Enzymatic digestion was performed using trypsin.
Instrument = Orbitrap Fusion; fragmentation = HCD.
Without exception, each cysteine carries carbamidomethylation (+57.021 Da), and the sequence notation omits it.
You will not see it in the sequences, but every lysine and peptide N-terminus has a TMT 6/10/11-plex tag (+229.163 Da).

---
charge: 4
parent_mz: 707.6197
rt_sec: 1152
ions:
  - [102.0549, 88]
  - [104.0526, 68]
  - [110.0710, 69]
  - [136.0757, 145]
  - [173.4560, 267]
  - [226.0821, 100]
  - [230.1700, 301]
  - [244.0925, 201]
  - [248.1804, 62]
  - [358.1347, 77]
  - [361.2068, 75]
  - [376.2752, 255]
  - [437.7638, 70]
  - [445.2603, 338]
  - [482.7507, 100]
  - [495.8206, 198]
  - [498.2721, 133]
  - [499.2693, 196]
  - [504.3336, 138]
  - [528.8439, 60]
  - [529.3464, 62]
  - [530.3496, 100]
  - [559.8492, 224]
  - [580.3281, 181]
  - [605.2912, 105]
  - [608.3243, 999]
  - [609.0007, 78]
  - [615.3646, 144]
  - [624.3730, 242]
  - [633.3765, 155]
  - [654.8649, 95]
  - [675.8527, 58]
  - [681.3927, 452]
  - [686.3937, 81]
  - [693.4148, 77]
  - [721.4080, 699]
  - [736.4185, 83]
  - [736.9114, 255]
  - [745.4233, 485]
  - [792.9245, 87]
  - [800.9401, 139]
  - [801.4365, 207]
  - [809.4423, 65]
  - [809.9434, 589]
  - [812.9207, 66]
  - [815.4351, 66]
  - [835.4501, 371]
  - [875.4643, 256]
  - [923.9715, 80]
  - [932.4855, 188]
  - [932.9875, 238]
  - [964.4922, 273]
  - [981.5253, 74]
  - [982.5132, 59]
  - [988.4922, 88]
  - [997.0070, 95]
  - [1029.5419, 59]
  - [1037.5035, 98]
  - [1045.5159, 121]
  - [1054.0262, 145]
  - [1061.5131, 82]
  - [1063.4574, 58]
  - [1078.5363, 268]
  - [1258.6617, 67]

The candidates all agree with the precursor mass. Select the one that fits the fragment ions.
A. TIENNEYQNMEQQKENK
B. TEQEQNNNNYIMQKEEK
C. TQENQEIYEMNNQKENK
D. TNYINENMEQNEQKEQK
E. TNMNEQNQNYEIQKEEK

Option D. Matching b and y ions: 4 for A, 1 for B, 1 for C, 19 for D and 3 for E.

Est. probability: 99%
Interpreted peaks:
102.0549	imm. E
104.0526	imm. M
136.0757	imm. Y
226.0821	internal NE-H2O
230.1700	intact tag
244.0925	internal NE
358.1347	internal NEN
376.2752	y1
445.2603	b2
495.8206	y4²⁺
504.3336	y2
559.8492	y5²⁺
580.3281	a3
608.3243	b3
615.3646	y3-H2O
624.3730	y6²⁺
633.3765	y3
681.3927	y7²⁺
693.4148	a4
721.4080	b4
736.4185	y8-H2O²⁺
736.9114	y8-NH3²⁺
745.4233	y8²⁺
800.9401	y9-H2O²⁺
801.4365	y9-NH3²⁺
809.9434	y9²⁺
835.4501	b5
875.4643	y10²⁺
923.9715	y11-NH3²⁺
932.4855	y11²⁺
932.9875	y11²⁺ iso1
964.4922	b6
988.4922	y12-NH3²⁺
997.0070	y12²⁺
1045.5159	y13-NH3²⁺
1054.0262	y13²⁺
1061.5131	b7-NH3
1078.5363	b7